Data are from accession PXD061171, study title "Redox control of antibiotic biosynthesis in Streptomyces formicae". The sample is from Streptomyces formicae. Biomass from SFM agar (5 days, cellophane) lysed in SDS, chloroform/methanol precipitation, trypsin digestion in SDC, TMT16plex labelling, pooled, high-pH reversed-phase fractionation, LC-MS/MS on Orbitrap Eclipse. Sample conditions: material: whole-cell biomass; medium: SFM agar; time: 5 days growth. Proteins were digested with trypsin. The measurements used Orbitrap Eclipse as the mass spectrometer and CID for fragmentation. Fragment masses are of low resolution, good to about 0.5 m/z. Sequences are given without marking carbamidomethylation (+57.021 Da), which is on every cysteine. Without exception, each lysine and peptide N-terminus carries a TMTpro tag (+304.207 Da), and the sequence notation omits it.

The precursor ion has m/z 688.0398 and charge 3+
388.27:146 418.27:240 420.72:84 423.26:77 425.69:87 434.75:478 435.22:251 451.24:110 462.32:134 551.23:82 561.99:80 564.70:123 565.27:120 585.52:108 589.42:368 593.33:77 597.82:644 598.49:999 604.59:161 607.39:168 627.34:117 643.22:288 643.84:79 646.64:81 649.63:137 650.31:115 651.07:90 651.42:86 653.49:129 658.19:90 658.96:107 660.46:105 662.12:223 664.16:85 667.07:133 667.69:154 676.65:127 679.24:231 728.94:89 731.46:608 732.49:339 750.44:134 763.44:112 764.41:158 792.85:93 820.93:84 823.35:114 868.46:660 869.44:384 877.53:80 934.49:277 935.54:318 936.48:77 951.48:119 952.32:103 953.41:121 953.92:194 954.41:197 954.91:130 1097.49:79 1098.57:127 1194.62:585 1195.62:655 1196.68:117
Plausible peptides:
#1 LPSEHPYGNGVAIFTR (confidence 99%)
Mods: only the fixed ones | Chemical formula: C88[13C]7H145N23[15N]2O26 | Theoretical neutral mass: 2061.0968 Da | Error: +0.4 ppm | Intensity explained: 35% | Bonds covered: 8 of 15 | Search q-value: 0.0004 | Protein match: methylmalonate-semialdehyde dehydrogenase (CoA acylating) (KY5_7614, A0A291QM61) | Location: 404-419 | Organism: Streptomyces formicae | Residues whose order the peaks leave open: P2-H5, G10-V11, A12-I13, F14-R16
Fragment annotation: 868.46 b_5; 597.82 y_11(2+); 1194.62 y_11; 434.75 b_5(2+); 869.44 b_5 isotope; 935.54 b_15-H2O(2+); 934.49 y_9; 418.27 b_1; 607.39 y_5; 650.31 b_9(2+); 823.35 y_15(2+); 763.44 y_7; 820.93 b_13(2+); 877.53 y_8; 1097.49 y_10; 423.26 y_3; 593.33 b_8(2+)